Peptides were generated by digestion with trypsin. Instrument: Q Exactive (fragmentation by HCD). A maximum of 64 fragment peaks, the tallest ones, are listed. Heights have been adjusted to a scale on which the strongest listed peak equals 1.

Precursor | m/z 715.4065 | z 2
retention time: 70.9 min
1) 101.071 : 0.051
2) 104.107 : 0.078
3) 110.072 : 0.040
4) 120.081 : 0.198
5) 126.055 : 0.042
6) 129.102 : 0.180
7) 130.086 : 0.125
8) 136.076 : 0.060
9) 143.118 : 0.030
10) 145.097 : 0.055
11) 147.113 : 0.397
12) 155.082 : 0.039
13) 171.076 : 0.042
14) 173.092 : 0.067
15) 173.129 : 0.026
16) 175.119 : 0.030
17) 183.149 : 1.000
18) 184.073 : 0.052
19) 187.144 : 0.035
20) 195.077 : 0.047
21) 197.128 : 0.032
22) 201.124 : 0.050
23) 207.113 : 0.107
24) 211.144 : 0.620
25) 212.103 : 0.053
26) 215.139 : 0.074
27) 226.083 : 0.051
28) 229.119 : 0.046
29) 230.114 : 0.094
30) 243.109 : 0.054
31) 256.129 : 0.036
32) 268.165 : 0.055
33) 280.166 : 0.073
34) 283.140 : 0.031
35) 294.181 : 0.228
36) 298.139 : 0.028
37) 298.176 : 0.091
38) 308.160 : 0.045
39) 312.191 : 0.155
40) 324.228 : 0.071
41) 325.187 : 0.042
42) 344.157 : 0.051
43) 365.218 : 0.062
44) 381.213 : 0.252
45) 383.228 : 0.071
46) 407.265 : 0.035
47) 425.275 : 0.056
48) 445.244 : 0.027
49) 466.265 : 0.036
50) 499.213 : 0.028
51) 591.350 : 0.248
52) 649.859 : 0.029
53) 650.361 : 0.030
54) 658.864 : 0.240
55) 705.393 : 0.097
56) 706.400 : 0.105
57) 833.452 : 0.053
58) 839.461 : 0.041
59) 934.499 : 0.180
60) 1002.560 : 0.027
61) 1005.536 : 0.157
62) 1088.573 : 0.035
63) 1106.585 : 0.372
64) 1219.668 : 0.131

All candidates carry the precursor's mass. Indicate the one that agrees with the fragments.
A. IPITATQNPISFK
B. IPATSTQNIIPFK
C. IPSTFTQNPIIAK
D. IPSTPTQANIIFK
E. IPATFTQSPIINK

(A)

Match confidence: firm
Annotation: {"101.071": "Imm-Q", "120.081": "Imm-F", "129.102": "y1-H2O", "130.086": "y1-NH3", "145.097": "TA-CO internal", "147.113": "y1", "155.082": "TA-H2O internal", "173.092": "TA internal", "173.129": "IS-CO internal", "183.149": "a2", "187.144": "IT-CO internal", "197.128": "IT-H2O internal", "201.124": "IS internal", "211.144": "b2", "212.103": "NP internal", "215.139": "IT internal", "230.114": "TQ internal", "243.109": "QN internal", "280.166": "PIS-H2O internal", "294.181": "y2", "298.176": "PIS internal", "312.191": "PIT internal", "324.228": "b3", "325.187": "NPI internal", "344.157": "TQN internal", "381.213": "y3", "383.228": "PITA internal", "407.265": "b4-H2O", "425.275": "b4", "445.244": "PISF internal", "591.350": "y5", "649.859": "y12-H2O 2+", "650.361": "y12-H2O 2+ M+1", "658.864": "y12 2+", "705.393": "y6", "706.400": "prec-H2O 2+", "833.452": "y7", "839.461": "b8", "934.499": "y8", "1005.536": "y9", "1088.573": "y10-H2O", "1106.585": "y10", "1219.668": "y11"}